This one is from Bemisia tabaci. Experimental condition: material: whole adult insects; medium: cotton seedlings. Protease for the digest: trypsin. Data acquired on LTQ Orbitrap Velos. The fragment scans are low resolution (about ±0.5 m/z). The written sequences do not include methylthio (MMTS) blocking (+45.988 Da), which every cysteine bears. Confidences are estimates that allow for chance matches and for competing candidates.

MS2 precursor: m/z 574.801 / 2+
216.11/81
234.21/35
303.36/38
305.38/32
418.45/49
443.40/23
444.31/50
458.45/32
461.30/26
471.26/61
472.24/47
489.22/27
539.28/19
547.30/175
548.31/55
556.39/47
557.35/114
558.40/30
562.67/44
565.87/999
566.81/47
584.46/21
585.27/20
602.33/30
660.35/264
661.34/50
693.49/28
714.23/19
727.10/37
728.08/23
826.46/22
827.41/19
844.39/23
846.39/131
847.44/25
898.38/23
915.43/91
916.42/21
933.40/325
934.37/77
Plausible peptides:
1. TNSWIELASK [very strong, 99%]
Bond coverage: 7 of 9
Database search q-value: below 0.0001
Protein's organism: Bemisia tabaci
Observed mass: 1147.587 Da
Order not fixed by the main ion series: T1-N2, S9-K10
Identified fragments: 216.11 is b2 | 234.21 is y2 | 305.38 is y3 | 418.45 is y4 | 461.30 is a4 | 471.26 is b4-H2O | 489.22 is b4 | 547.30 is y5 | 548.31 is y5 iso1 | 565.87 is parent-H2O++ | 602.33 is b5 | 660.35 is y6 | 661.34 is y6 iso1 | 714.23 is b6-NH3 | 826.46 is b7-H2O | 844.39 is b7 | 846.39 is y7 | 847.44 is y7 iso1 | 898.38 is b8-NH3 | 915.43 is b8 | 933.40 is y8 | 934.37 is y8 iso1